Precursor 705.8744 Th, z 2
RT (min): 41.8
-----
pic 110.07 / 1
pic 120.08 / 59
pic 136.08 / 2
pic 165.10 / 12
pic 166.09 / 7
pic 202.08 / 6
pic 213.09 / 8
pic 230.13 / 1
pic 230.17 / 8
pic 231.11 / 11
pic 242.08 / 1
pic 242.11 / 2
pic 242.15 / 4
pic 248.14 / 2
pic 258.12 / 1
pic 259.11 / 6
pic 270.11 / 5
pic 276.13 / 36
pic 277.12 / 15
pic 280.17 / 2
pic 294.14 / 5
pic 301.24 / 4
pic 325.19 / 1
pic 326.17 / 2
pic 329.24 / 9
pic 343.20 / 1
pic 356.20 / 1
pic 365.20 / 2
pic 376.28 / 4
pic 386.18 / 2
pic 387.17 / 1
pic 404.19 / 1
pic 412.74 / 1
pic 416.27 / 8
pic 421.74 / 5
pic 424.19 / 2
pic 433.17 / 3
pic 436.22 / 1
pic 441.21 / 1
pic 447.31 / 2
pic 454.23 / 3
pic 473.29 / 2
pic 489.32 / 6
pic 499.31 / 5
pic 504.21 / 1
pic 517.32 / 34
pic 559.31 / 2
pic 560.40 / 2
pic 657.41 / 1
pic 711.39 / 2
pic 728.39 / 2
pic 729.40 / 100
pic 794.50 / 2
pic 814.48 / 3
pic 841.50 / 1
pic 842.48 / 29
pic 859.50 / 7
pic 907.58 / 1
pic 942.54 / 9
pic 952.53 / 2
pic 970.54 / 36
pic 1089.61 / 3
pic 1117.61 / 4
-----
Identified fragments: y1+ = 166.09, y2+ = 294.14, y3+ = 441.21, b1+ = 329.24, b2+ = 416.27, b3+ = 517.32, b5+ = 729.40, b6+ = 842.48, b7+ = 970.54, b8+ = 1117.61, y2-H2O+ = 276.13, y2-NH3+ = 277.12, y3-NH3+ = 424.19, b3-H2O+ = 499.31, b5-H2O+ = 711.39, b7-H2O+ = 952.53, a1+ = 301.24, a3+ = 489.32, a6+ = 814.48, a7+ = 942.54, a8+ = 1089.61, internal PD = 213.09, internal LQ = 242.15, internal PDL = 326.17, internal QFQ = 404.19, internal PDLQ = 454.23, Imm-F = 120.08, intact tag = 230.17
Hits:
- (+229.16)-VSTPDLQFQF | 99%
Modified residues: a TMT 6/10/11-plex tag on the N-terminus | Molecular formula: C63[13C]4H100N13[15N]O19 | Theoretical neutral mass: 1409.7394 Da | Cleavages seen: 8 of 9 | Peptide ends: one end was not made by the enzyme | Residues whose order the peaks leave open: P4-D5

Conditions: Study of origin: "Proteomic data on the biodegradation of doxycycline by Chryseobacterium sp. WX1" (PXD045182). Source species: Chryseobacterium sp. P567. Conditions of this sample: strain: WX1; material: cells; time: 24 h; medium: doxycycline degradation medium. For digestion, trypsin was used. Recorded with HCD fragmentation (instrument: Orbitrap Exploris 480).